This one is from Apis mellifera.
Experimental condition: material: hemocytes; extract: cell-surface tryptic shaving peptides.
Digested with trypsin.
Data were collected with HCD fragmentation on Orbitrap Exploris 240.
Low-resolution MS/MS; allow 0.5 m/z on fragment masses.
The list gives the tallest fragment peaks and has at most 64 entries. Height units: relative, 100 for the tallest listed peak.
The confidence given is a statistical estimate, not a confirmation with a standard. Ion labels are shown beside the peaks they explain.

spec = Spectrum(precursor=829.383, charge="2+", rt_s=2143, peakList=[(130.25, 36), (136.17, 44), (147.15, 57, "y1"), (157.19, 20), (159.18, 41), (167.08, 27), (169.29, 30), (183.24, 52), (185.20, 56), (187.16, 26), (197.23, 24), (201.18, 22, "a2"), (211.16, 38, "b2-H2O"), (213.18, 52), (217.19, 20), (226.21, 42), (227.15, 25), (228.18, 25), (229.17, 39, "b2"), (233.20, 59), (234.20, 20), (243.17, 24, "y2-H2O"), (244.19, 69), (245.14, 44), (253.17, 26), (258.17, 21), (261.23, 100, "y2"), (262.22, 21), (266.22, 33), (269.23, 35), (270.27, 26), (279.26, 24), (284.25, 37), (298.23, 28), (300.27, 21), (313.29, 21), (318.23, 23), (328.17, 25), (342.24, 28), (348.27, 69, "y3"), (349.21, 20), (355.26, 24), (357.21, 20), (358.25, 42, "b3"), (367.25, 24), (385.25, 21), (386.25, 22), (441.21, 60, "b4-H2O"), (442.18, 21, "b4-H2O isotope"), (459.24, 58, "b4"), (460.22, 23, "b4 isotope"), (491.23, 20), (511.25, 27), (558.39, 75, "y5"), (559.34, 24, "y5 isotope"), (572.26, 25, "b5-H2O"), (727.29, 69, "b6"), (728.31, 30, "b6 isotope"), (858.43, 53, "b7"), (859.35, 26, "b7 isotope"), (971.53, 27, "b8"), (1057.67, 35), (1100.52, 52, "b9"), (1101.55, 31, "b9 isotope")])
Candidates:
#1 (+42.01)-ADETMHMLEPISNK, firm
Elemental formula: C69H112N18O25S2
Bond coverage: 10 of 13
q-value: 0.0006
Protein: Myb-binding protein 1A (LOC725618, A0A7M7IJF2)
Position in protein: 2-15
Protein's organism: Apis mellifera
Observed mass: 1656.751 Da
Order taken from the database: A1-D2, M5-H6, P10-I11